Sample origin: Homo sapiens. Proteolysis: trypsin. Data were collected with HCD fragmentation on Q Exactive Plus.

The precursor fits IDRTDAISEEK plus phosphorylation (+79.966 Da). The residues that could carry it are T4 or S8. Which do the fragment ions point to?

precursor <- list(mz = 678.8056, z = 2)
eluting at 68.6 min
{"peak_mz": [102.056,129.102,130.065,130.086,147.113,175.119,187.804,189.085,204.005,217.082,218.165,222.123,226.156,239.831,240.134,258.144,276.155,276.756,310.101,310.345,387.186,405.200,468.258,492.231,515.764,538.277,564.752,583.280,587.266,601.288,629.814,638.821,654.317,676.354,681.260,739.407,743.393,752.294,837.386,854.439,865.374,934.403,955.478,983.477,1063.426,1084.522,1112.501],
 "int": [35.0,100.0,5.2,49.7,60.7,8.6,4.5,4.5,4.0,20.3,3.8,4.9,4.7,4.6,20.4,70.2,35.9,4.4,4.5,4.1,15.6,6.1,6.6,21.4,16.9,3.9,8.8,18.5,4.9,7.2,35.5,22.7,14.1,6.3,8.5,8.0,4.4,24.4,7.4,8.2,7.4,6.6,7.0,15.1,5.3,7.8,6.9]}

Checked against y4+ at 492.231, b5+ at 681.260 and b6+ at 752.294: T4 fits, no fit for S8. The position is T4, as in IDRT[Phospho]DAISEEK.

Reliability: confident
Fragment annotation: 129.102 -> y1-H2O+, 258.144 -> y2-H2O+, 147.113 -> y1+, 130.086 -> y1-NH3+, 276.155 -> y2+, 629.814 -> precursor-H3PO4++, 102.056 -> Imm-E, 752.294 -> b6+, 492.231 -> y4+, 217.082 -> internal SE, 583.280 -> b5-H3PO4+, 515.764 -> y9-H3PO4++, 387.186 -> y3-H2O+, 983.477 -> b9-H3PO4+, 654.317 -> b6-H3PO4+, 564.752 -> y9++, 681.260 -> b5+, 854.439 -> b8-H3PO4+, 837.386 -> a7+, 865.374 -> b7+, 1112.501 -> b10-H3PO4+, 934.403 -> b8-H2O+, 468.258 -> b4-H3PO4+, 676.354 -> y6+, 405.200 -> y3+, 1063.426 -> b9-H2O+, 189.085 -> internal SE-CO